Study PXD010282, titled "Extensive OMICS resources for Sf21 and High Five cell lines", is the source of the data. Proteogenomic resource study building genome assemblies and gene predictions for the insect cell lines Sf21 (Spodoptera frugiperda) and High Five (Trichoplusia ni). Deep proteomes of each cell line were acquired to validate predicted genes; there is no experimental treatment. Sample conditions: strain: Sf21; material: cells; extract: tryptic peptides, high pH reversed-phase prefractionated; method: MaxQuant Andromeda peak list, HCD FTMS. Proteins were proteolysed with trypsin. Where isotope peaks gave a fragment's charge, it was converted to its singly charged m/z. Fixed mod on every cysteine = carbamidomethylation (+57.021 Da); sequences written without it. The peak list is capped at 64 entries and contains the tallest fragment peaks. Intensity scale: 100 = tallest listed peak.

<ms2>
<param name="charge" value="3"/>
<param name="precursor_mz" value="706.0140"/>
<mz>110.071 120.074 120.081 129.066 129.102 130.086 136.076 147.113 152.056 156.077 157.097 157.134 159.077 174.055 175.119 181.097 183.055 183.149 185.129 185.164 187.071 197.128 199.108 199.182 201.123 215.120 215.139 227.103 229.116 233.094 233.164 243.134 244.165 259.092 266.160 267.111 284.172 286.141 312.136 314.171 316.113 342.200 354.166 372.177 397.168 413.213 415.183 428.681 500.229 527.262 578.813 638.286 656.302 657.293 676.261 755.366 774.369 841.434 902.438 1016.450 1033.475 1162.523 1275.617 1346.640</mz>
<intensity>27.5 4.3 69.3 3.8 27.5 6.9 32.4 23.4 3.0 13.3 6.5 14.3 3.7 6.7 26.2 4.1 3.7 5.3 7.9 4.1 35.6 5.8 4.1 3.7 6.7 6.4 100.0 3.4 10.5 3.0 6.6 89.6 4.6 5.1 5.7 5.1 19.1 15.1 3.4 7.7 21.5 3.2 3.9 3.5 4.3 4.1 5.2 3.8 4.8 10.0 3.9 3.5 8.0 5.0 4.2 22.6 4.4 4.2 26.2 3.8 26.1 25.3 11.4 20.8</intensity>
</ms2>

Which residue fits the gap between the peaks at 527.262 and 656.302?
Subtraction gives 129.040, which matches the residue mass of glutamate (E) (129.043).

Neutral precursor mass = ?
The value is 2115.020 Da, the product of (m/z − 1.00728) and 3.

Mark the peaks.
ion	m/z
a2	215.139
b2	243.134
immonium F	120.081
internal GE	187.071
immonium H	110.071
y1-18	129.102
y7	902.438
y8	1033.475
y9	1162.523
y1	147.113
y6	755.366
internal GEE	316.113
y11	1346.640
y2	284.172
internal EVG	286.141
internal LA-28	157.134
y10	1275.617
internal EV	229.116
y4	527.262
y5	656.302
internal LA	185.129
internal ELA	314.171
y1-17	130.086
internal EV-28	201.123
internal VG	157.097
y2-18	266.160
internal EVGE	415.183
internal EH	267.111
internal EE	259.092
b8	841.434
y3	413.213
internal EEL-18	354.166
y8-17	1016.450
internal GE-28	159.077
internal EEL	372.177
b3	342.200

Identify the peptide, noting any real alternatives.
LEVGEELALEMFVENEHK, confident

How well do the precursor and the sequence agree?
That is an error of +0.4 ppm, since the calculated m/z is 706.0138.

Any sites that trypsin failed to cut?
No missed cleavages.